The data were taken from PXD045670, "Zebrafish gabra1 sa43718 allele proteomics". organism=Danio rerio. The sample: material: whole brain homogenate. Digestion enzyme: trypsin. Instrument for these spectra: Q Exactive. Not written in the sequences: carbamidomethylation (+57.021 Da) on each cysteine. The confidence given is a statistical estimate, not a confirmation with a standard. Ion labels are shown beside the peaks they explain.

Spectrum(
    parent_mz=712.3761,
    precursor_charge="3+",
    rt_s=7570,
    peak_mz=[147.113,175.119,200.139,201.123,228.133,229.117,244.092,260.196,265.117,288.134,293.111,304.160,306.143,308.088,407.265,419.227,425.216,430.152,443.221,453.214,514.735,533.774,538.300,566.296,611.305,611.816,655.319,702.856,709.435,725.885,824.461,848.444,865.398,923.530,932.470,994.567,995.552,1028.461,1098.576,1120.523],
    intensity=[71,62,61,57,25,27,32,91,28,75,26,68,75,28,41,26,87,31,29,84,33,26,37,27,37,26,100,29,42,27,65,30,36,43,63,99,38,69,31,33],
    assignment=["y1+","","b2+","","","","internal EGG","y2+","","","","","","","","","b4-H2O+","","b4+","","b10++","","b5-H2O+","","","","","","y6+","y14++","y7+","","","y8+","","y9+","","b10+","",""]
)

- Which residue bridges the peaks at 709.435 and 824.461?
  Observed difference: 115.026. Matching residue: aspartate (D). Residue mass: 115.027.

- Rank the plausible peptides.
  1. AKQDIEGGNDIAVDHQALLK (near certain)

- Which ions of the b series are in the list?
  b2, b4 and b10.

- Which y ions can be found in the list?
  y1, y2, y6, y7, y8, y9 and y14.

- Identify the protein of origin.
  Nucleobindin-2a isoform X1 (nucb2a, A0AC58FXX9), residues 119 to 138.

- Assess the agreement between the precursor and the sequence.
  The error is +2.2 ppm relative to the theoretical m/z of 712.3746.